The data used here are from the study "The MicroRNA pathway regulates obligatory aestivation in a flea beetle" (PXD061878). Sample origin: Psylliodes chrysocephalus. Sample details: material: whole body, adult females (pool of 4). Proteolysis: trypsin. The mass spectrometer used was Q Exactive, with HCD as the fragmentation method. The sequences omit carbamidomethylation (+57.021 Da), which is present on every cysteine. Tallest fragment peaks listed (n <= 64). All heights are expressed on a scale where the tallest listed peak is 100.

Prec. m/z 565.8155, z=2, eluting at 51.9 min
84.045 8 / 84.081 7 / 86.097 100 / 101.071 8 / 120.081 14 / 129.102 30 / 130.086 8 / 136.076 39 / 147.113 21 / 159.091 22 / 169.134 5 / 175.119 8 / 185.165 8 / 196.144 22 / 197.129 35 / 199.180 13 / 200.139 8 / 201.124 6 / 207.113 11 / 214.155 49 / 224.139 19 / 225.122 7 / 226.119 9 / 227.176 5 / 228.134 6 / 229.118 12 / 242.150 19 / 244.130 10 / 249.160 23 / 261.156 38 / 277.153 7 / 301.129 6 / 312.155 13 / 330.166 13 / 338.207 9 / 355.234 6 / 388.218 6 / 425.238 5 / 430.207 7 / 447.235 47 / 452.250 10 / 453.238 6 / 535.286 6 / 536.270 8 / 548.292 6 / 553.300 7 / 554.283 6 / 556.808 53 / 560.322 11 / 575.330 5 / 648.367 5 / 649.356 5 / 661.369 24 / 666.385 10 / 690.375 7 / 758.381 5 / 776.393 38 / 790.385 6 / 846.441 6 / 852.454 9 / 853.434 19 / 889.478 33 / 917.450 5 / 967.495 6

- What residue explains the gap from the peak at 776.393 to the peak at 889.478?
  Here the gap is 113.085, a match for leucine or isoleucine (L/I) with its residue mass of 113.084.

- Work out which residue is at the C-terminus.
  Lysine [K].

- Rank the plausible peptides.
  {"QLLDTIWNK": "high, 99%"}

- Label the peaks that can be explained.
    84.045 Q-NH3 immonium
  84.081 K-NH3 immonium
  86.097 L/I immonium
  101.071 a1+
  129.102 y1-H2O+
  130.086 y1-NH3+
  147.113 y1+
  159.091 W immonium
  199.180 int LL-CO
  201.124 int LD-CO
  214.155 a2+
  224.139 b2-H2O+
  225.122 b2-NH3+
  227.176 int LL
  229.118 int LD
  242.150 b2+
  244.130 y2-NH3+
  261.156 y2+
  301.129 int WN
  312.155 int LDT-H2O
  330.166 int LDT
  338.207 b3-NH3+
  355.234 b3+
  430.207 y3-NH3+
  447.235 y3+
  452.250 b4-H2O+
  453.238 b4-NH3+
  553.300 b5-H2O+
  554.283 b5-NH3+
  556.808 precursor-H2O++
  560.322 y4+
  661.369 y5+
  666.385 b6-H2O+
  758.381 y6-H2O+
  776.393 y6+
  852.454 b7-H2O+
  889.478 y7+
  967.495 b8-NH3+